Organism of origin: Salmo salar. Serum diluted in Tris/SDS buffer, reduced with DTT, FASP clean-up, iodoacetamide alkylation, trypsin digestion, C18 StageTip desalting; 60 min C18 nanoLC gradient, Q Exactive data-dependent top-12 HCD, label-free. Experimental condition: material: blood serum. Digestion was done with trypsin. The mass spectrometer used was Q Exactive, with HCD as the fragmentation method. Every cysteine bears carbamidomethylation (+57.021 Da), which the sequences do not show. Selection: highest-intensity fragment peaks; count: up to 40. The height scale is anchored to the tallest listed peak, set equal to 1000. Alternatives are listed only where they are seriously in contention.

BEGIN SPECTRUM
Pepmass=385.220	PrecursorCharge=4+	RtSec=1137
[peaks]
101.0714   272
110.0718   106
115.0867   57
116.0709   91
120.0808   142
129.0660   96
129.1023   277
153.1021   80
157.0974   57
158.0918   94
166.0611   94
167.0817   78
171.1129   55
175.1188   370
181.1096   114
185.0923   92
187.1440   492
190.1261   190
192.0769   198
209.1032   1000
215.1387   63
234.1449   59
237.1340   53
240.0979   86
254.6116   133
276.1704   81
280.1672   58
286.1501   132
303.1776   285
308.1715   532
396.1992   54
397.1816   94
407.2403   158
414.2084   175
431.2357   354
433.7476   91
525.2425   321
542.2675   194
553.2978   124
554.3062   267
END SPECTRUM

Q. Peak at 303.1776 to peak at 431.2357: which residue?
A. The gap amounts to 128.0581; the matching residue is glutamine (Q) at residue mass 128.0586.

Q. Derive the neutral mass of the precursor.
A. 1536.851 Da, where the mass equals 4 times (m/z − 1.00728).

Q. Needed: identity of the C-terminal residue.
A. Residue: arginine (R).

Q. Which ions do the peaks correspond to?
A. y1 +R at 175.1188 | y2 +Q at 303.1776 | y3 +Q at 431.2357 | b2 +AH at 209.1032 | b3 +V at 308.1715 | b4 +V at 407.2403 | b5 +F at 554.3062 | b8++ +KPS at 433.7476 | y1-NH3 at 158.0918 | y2-NH3 at 286.1501 | y3-NH3 at 414.2084 | y4-NH3 at 542.2675 | a2 at 181.1096 | int. PS-CO at 157.0974 | int. PS-H2O at 167.0817 | int. PS at 185.0923 | int. HV at 237.1340 | int. FK at 276.1704 | Q immonium at 101.0714 | H immonium at 110.0718 | F immonium at 120.0808

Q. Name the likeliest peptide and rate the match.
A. AHVVFKPSLQQQR [0.99]

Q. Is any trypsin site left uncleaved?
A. Count: 0.

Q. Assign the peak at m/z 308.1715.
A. The signal at m/z 308.1715 corresponds to b3, namely the first 3 residues (AHV), charge 1+.

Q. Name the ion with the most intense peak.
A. The ion observed at m/z 209.1032 is b2. It represents the first 2 residues (AH), charge 1+.

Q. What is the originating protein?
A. Inter-alpha-trypsin inhibitor heavy chain H2 (LOC106609267, A0A1S3SG78), residues 238 to 250.